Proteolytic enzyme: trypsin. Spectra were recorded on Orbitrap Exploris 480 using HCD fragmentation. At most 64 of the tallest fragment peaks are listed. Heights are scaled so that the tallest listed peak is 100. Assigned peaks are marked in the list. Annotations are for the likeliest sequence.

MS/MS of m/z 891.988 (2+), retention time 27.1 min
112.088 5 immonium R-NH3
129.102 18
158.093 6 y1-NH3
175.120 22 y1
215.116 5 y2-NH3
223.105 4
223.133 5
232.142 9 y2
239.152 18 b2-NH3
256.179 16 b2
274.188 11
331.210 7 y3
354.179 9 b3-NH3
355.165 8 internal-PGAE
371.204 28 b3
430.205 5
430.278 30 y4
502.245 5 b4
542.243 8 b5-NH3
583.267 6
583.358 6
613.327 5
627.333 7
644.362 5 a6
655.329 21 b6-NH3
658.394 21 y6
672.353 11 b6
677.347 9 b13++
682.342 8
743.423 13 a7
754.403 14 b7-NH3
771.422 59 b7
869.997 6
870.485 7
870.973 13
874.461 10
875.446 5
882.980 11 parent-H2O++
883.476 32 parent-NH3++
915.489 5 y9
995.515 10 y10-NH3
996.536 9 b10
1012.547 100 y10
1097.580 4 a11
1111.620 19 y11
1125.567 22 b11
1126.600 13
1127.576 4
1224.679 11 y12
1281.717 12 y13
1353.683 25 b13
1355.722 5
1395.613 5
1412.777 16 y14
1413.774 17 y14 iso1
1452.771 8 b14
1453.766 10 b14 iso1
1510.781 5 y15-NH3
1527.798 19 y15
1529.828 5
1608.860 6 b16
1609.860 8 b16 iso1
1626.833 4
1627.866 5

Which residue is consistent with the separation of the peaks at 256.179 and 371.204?
Gap: 115.025 | Match: aspartate (D) | Residue mass: 115.027

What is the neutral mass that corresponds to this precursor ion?
Take the m/z, subtract 1.00728, multiply what remains by 2, and you get 1781.961 Da.

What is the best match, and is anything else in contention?
#1 VRDMGLVPGAEVEVVGR (confidence 0.99)

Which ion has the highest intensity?
The annotation at m/z 1012.547 is y10, which stands for the last 10 residues (PGAEVEVVGR), charge 1+.

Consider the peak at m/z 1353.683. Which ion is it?
The ion b13 gives the peak at m/z 1353.683; it corresponds to the first 13 residues (VRDMGLVPGAEVE), charge 1+.